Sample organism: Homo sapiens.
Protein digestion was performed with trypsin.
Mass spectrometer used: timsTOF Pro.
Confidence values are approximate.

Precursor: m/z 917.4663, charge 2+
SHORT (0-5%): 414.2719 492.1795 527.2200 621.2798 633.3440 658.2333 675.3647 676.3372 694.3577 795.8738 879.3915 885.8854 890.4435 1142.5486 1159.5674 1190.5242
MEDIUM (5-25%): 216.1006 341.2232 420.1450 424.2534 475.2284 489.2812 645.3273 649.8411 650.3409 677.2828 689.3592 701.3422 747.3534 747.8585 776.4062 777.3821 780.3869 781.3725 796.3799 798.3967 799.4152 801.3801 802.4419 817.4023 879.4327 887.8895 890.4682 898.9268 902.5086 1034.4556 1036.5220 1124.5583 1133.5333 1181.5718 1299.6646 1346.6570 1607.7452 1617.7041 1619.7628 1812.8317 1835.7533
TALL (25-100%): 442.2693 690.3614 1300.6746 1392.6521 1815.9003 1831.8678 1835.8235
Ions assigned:
489.2812 → y4
675.3647 → y5 +W
776.4062 → y6 +T
1036.5220 → y8 +PY
1392.6521 → y12
747.3534 → y13++ +T
1607.7452 → y14 +N
341.2232 → b3 +LLN
442.2693 → b4 +T
798.3967 → b8
1159.5674 → b11 +PYT
795.8738 → y14-NH3++
424.2534 → b4-H2O
780.3869 → b8-H2O
781.3725 → b8-NH3
1142.5486 → b11-NH3
414.2719 → a4
747.8585 → y13++ iso1
796.3799 → y14-NH3++ iso1
Hits:
* LLNTPDGSPYTWWVGK | 90%
Modified residues: none; Calculated monoisotopic mass: 1832.9097 Da; Error: +4.5 ppm; Explained intensity: 35%; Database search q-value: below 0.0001; Measured neutral mass: 1832.918 Da